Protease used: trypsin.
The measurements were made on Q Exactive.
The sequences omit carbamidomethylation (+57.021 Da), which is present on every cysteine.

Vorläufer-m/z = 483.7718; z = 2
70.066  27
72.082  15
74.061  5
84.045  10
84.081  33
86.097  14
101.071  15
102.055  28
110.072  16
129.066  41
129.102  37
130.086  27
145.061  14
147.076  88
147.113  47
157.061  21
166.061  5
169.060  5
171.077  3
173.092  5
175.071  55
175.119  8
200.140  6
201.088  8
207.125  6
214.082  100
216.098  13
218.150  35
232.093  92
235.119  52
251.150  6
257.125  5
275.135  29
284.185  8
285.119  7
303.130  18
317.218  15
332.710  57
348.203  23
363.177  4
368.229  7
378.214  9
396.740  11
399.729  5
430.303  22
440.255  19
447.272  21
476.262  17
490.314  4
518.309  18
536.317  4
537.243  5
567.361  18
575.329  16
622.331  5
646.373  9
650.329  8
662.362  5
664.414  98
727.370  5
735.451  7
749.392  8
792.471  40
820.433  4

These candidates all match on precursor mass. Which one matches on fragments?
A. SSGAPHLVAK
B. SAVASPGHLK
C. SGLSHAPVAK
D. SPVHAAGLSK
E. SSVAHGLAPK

SSGAPHLVAK (A). Looking at matched b and y ions, we get 20 for A, 3 for B, 8 for C, 3 for D and 6 for E.

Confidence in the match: 0.99
Peak annotations: 70.066 [P immonium], 72.082 [V immonium], 84.081 [K-NH3 immonium], 86.097 [L/I immonium], 101.071 [GA-CO internal], 110.072 [H immonium], 129.066 [GA internal], 129.102 [y1-H2O], 130.086 [y1-NH3], 145.061 [SG internal], 147.076 [a2], 147.113 [y1], 157.061 [b2-H2O], 175.071 [b2], 200.140 [y2-H2O], 207.125 [PH-CO internal], 214.082 [b3-H2O], 216.098 [SGA internal], 218.150 [y2], 232.093 [b3], 235.119 [PH internal], 251.150 [HL internal], 275.135 [a4], 284.185 [y5^2], 285.119 [b4-H2O], 303.130 [b4], 317.218 [y3], 332.710 [y6^2], 348.203 [PHL internal], 363.177 [GAPH internal], 368.229 [y7^2], 396.740 [y8^2], 430.303 [y4], 440.255 [y9^2], 447.272 [PHLV internal], 518.309 [PHLVA internal], 537.243 [b6], 567.361 [y5], 622.331 [a7], 650.329 [b7], 664.414 [y6], 735.451 [y7], 749.392 [b8], 792.471 [y8], 820.433 [b9]